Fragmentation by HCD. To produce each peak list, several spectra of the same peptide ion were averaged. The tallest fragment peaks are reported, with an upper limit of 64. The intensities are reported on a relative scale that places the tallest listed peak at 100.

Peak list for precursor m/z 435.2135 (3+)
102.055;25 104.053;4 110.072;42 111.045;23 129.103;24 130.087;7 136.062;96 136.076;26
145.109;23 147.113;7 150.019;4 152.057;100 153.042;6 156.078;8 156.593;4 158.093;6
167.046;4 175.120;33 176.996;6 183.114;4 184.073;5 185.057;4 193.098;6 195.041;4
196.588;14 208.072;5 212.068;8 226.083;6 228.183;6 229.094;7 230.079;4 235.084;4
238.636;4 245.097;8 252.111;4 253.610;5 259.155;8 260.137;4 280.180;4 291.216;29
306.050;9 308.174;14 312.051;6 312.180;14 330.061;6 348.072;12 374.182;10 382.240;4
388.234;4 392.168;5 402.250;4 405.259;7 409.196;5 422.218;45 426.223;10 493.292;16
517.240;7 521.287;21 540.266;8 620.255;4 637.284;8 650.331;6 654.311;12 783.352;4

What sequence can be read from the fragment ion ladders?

From precursor m/z 435.2135 and charge 3+, the neutral mass comes to 1302.619 Da.

y series | from C-terminus | start H2O + H+ (19.018):
y1 175.120: +156.102 = R
y2 312.180: +137.060 = H
y3 426.223: +114.043 = N
y4 540.266: +114.043 = N
y5 654.311: +114.045 = N
y6 783.352: +129.041 = E
Taking the last y ion from MH+ leaves 520.27 = residues not identified by this step

In the b series, reading runs from the N-terminus and begins at a proton (1.007):
b1 308.174: +307.167 = Y with the terminal +144.10
b2 422.218: +114.044 = N
b3 521.287: +99.069 = V
b4 650.331: +129.044 = E

The sequence assigned to this spectrum is [iTRAQ4plex]-YNVENNNHR, and its computed mass is 1302.619 Da.

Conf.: 0.99
Ions assigned: {"175.120": "y1", "312.180": "y2", "156.593": "y2²⁺", "426.223": "y3", "540.266": "y4", "654.311": "y5", "783.352": "y6", "308.174": "b1", "422.218": "b2", "521.287": "b3", "650.331": "b4", "158.093": "y1-NH3", "409.196": "y3-NH3", "637.284": "y5-NH3", "280.180": "a1", "493.292": "a3", "102.055": "imm(E)", "110.072": "imm(H)", "136.076": "imm(Y)", "145.109": "tag ion"}